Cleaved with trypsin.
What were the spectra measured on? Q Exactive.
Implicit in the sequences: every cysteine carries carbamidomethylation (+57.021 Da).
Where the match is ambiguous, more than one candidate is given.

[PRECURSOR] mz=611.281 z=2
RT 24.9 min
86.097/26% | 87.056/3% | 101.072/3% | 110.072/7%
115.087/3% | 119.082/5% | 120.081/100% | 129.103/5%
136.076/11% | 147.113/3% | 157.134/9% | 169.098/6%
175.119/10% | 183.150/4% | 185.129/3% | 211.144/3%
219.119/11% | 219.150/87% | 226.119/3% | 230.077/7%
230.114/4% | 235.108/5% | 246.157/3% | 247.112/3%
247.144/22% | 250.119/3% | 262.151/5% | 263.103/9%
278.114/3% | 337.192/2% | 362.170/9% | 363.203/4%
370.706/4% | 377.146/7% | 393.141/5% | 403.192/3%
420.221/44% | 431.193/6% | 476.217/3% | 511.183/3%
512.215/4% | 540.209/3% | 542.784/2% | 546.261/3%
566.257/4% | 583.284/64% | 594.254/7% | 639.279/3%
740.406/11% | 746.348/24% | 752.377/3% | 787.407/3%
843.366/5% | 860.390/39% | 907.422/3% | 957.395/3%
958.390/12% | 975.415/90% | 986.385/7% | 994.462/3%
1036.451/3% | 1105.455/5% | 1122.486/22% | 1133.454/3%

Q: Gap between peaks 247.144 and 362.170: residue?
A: Observed 115.026, residue mass 115.027, matched to aspartate (D).

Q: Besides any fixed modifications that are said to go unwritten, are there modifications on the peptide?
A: Nope.

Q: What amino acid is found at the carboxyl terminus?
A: Residue: arginine (R).

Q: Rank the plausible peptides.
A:
  VFDNYYGTSR: 0.99

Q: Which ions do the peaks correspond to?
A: 120.081 imm. F, 975.415 y8, 219.150 a2, 583.284 y5, 420.221 y4, 860.390 y7, 746.348 y6, 247.144 b2, 1122.486 y9, 958.390 y8-NH3, 136.076 imm. Y, 175.119 y1, 362.170 b3, 263.103 int(FD), 377.146 int(FDN), 230.077 int(DN), 262.151 y2, 1105.455 y9-NH3, 235.108 int(FD-CO), 843.366 y7-NH3, 393.141 int(DNY), 566.257 y5-NH3, 476.217 b4, 639.279 b5, 250.119 int(NY-CO), 87.056 imm. N, 278.114 int(NY), 540.209 int(FDNY), 403.192 y4-NH3

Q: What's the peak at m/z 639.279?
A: The ion observed at m/z 639.279 is b5. It represents the first 5 residues (VFDNY), charge 1+.

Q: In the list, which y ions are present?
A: y1, y2, y4, y5, y6, y7, y8 and y9.

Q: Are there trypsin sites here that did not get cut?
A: No missed sites.